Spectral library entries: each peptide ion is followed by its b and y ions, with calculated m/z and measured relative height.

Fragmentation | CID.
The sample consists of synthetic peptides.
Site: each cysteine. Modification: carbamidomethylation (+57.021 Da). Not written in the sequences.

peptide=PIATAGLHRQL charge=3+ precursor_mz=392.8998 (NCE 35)
productMz=211.144 h=11 id=b2
productMz=277.164 h=10 id=y4^2
productMz=282.181 h=2 id=b3
productMz=333.706 h=1 id=y5^2
productMz=362.217 h=2 id=y6^2
productMz=381.219 h=3 id=b8^2
productMz=383.229 h=6 id=b4
productMz=397.735 h=2 id=y7^2
productMz=416.262 h=5 id=y3
productMz=448.259 h=9 id=y8^2
productMz=483.778 h=100 id=y9^2
productMz=511.287 h=2 id=b6
productMz=523.299 h=2 id=b10^2
productMz=540.320 h=24 id=y10^2
productMz=553.320 h=9 id=y4
productMz=723.426 h=1 id=y6

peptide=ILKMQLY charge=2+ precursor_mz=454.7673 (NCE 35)
productMz=182.081 h=28 id=y1
productMz=227.175 h=28 id=b2
productMz=243.659 h=1 id=b4^2
productMz=295.165 h=8 id=y2
productMz=341.683 h=14 id=y5^2
productMz=355.270 h=4 id=b3
productMz=364.230 h=10 id=b6^2
productMz=398.225 h=2 id=y6^2
productMz=423.224 h=4 id=y3
productMz=486.311 h=2 id=b4
productMz=554.264 h=6 id=y4
productMz=614.369 h=11 id=b5
productMz=682.359 h=100 id=y5
productMz=727.453 h=48 id=b6
productMz=795.443 h=14 id=y6

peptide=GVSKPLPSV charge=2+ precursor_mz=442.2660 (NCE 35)
productMz=157.097 h=21 id=b2
productMz=205.118 h=3 id=y2
productMz=235.142 h=6 id=b5^2
productMz=244.129 h=7 id=b3
productMz=291.684 h=1 id=b6^2
productMz=302.171 h=66 id=y3
productMz=340.211 h=17 id=b7^2
productMz=364.221 h=30 id=y7^2
productMz=372.224 h=7 id=b4
productMz=383.727 h=17 id=b8^2
productMz=413.755 h=14 id=y8^2
productMz=415.255 h=6 id=y4
productMz=512.308 h=15 id=y5
productMz=582.361 h=68 id=b6
productMz=640.403 h=6 id=y6
productMz=679.414 h=3 id=b7
productMz=727.435 h=100 id=y7
productMz=766.446 h=24 id=b8

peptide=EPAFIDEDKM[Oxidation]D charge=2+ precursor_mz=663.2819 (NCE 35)
productMz=227.103 h=2 id=b2
productMz=281.080 h=10 id=y2
productMz=327.126 h=1 id=y5^2
productMz=384.639 h=1 id=y6^2
productMz=409.175 h=12 id=y3
productMz=445.208 h=4 id=b4
productMz=514.716 h=15 id=y8^2
productMz=523.245 h=2 id=b9^2
productMz=524.202 h=20 id=y4
productMz=550.234 h=12 id=y9^2
productMz=558.292 h=5 id=b5
productMz=596.763 h=38 id=b10^2
productMz=598.761 h=8 id=y10^2
productMz=653.245 h=41 id=y5
productMz=673.319 h=2 id=b6
productMz=768.272 h=100 id=y6
productMz=802.362 h=3 id=b7
productMz=881.356 h=56 id=y7
productMz=917.389 h=2 id=b8
productMz=1028.424 h=19 id=y8
productMz=1045.484 h=6 id=b9
productMz=1099.461 h=3 id=y9
productMz=1196.514 h=5 id=y10

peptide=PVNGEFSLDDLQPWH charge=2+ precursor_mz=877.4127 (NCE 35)
productMz=311.171 h=6 id=b3
productMz=342.156 h=7 id=y2
productMz=368.193 h=1 id=b4
productMz=439.209 h=100 id=y3
productMz=497.235 h=15 id=b5
productMz=567.267 h=10 id=y4
productMz=644.304 h=15 id=b6
productMz=680.352 h=30 id=y5
productMz=693.820 h=2 id=y11^2
productMz=722.331 h=6 id=y12^2
productMz=731.336 h=8 id=b7
productMz=779.352 h=11 id=y13^2
productMz=795.378 h=39 id=y6
productMz=828.886 h=8 id=y14^2
productMz=844.420 h=20 id=b8
productMz=910.405 h=41 id=y7
productMz=959.447 h=27 id=b9
productMz=1023.489 h=27 id=y8
productMz=1074.474 h=31 id=b10
productMz=1110.521 h=53 id=y9
productMz=1187.558 h=16 id=b11
productMz=1257.590 h=53 id=y10
productMz=1315.616 h=74 id=b12
productMz=1386.632 h=6 id=y11
productMz=1412.669 h=2 id=b13
productMz=1443.654 h=15 id=y12
productMz=1557.697 h=18 id=y13
productMz=1598.749 h=12 id=b14

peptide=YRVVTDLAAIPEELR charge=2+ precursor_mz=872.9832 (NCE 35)
productMz=288.203 h=14 id=y2
productMz=320.172 h=4 id=b2
productMz=417.246 h=7 id=y3
productMz=419.240 h=2 id=b3
productMz=518.309 h=1 id=b4
productMz=619.356 h=2 id=b5
productMz=643.341 h=24 id=y5
productMz=663.867 h=2 id=y12^2
productMz=734.383 h=92 id=b6
productMz=756.425 h=7 id=y6
productMz=785.927 h=1 id=b14^2
productMz=791.452 h=2 id=y14^2
productMz=827.462 h=9 id=y7
productMz=847.467 h=3 id=b7
productMz=898.499 h=12 id=y8
productMz=918.504 h=4 id=b8
productMz=989.541 h=14 id=b9
productMz=1011.583 h=100 id=y9
productMz=1102.625 h=29 id=b10
productMz=1126.610 h=8 id=y10
productMz=1227.658 h=9 id=y11
productMz=1326.726 h=6 id=y12
productMz=1328.721 h=12 id=b12
productMz=1425.795 h=10 id=y13
productMz=1457.763 h=23 id=b13
productMz=1570.848 h=4 id=b14

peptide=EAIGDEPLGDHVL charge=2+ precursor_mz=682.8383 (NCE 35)
productMz=201.087 h=2 id=b2
productMz=314.171 h=5 id=b3
productMz=368.229 h=4 id=y3
productMz=371.193 h=1 id=b4
productMz=375.711 h=1 id=y7^2
productMz=440.232 h=2 id=y8^2
productMz=483.256 h=4 id=y4
productMz=486.219 h=5 id=b5
productMz=497.746 h=1 id=y9^2
productMz=526.256 h=12 id=y10^2
productMz=540.278 h=32 id=y5
productMz=567.757 h=3 id=b11^2
productMz=582.798 h=100 id=y11^2
productMz=615.262 h=9 id=b6
productMz=617.291 h=19 id=b12^2
productMz=618.317 h=17 id=y12^2
productMz=653.362 h=6 id=y6
productMz=750.414 h=77 id=y7
productMz=825.399 h=6 id=b8
productMz=879.457 h=26 id=y8
productMz=882.420 h=2 id=b9
productMz=994.484 h=16 id=y9
productMz=997.447 h=1 id=b10
productMz=1051.505 h=60 id=y10
productMz=1134.506 h=2 id=b11
productMz=1164.589 h=4 id=y11

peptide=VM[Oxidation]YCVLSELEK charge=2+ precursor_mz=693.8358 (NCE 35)
productMz=247.111 h=13 id=b2
productMz=276.155 h=3 id=y2
productMz=389.239 h=5 id=y3
productMz=410.174 h=8 id=b3
productMz=518.282 h=7 id=y4
productMz=570.205 h=9 id=b4
productMz=605.314 h=32 id=y5
productMz=644.302 h=17 id=y10^2
productMz=669.273 h=12 id=b5
productMz=718.398 h=30 id=y6
productMz=782.358 h=13 id=b6
productMz=817.467 h=15 id=y7
productMz=869.390 h=1 id=b7
productMz=977.497 h=27 id=y8
productMz=998.432 h=3 id=b8
productMz=1111.516 h=4 id=b9
productMz=1140.561 h=100 id=y9
productMz=1240.559 h=5 id=b10
productMz=1287.596 h=1 id=y10

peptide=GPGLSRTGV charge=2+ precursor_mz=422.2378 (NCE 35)
productMz=155.081 h=8 id=b2
productMz=175.108 h=2 id=y2
productMz=212.103 h=11 id=b3
productMz=216.632 h=4 id=y4^2
productMz=276.155 h=3 id=y3
productMz=325.187 h=24 id=b4
productMz=345.201 h=2 id=y7^2
productMz=363.698 h=5 id=b8^2
productMz=393.727 h=25 id=y8^2
productMz=412.219 h=3 id=b5
productMz=432.257 h=11 id=y4
productMz=519.289 h=100 id=y5
productMz=568.320 h=7 id=b6
productMz=632.373 h=9 id=y6
productMz=669.368 h=4 id=b7
productMz=689.394 h=38 id=y7
productMz=726.389 h=2 id=b8

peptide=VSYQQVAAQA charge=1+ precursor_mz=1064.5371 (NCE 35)
productMz=587.315 h=2 id=y6
productMz=606.288 h=8 id=b5
productMz=705.357 h=17 id=b6
productMz=715.373 h=2 id=y7
productMz=776.394 h=18 id=b7
productMz=847.431 h=51 id=b8
productMz=878.437 h=3 id=y8
productMz=975.489 h=100 id=b9

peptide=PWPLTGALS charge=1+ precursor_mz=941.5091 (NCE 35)
productMz=284.139 h=2 id=b2
productMz=381.192 h=3 id=b3
productMz=448.240 h=2 id=y5
productMz=494.276 h=6 id=b4
productMz=595.324 h=4 id=b5
productMz=652.345 h=15 id=b6
productMz=658.377 h=58 id=y7
productMz=723.382 h=32 id=b7
productMz=836.466 h=100 id=b8
productMz=844.456 h=3 id=y8

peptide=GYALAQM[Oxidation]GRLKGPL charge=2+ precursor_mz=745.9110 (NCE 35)
productMz=221.092 h=9 id=b2
productMz=229.155 h=12 id=y2
productMz=286.176 h=37 id=y3
productMz=292.129 h=42 id=b3
productMz=405.213 h=11 id=b4
productMz=414.271 h=30 id=y4
productMz=476.250 h=20 id=b5
productMz=482.737 h=5 id=b9^2
productMz=508.289 h=5 id=y9^2
productMz=527.355 h=19 id=y5
productMz=539.279 h=4 id=b10^2
productMz=543.808 h=32 id=y10^2
productMz=600.350 h=19 id=y11^2
productMz=603.327 h=40 id=b11^2
productMz=604.309 h=20 id=b6
productMz=631.837 h=86 id=b12^2
productMz=635.869 h=42 id=y12^2
productMz=680.364 h=16 id=b13^2
productMz=683.456 h=6 id=y6
productMz=717.400 h=5 id=y13^2
productMz=740.478 h=35 id=y7
productMz=751.344 h=4 id=b7
productMz=808.366 h=2 id=b8
productMz=887.513 h=39 id=y8
productMz=964.467 h=42 id=b9
productMz=1015.572 h=45 id=y9
productMz=1077.551 h=86 id=b10
productMz=1086.609 h=51 id=y10
productMz=1199.693 h=13 id=y11
productMz=1205.646 h=100 id=b11
productMz=1262.667 h=30 id=b12

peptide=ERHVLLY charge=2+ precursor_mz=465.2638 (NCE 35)
productMz=182.081 h=20 id=y1
productMz=261.643 h=1 id=b4^2
productMz=286.151 h=2 id=b2
productMz=295.165 h=30 id=y2
productMz=318.185 h=25 id=b5^2
productMz=374.727 h=100 id=b6^2
productMz=400.742 h=2 id=y6^2
productMz=408.249 h=4 id=y3
productMz=423.210 h=3 id=b3
productMz=522.278 h=13 id=b4
productMz=635.362 h=50 id=b5
productMz=644.377 h=2 id=y5
productMz=748.446 h=25 id=b6
productMz=800.478 h=1 id=y6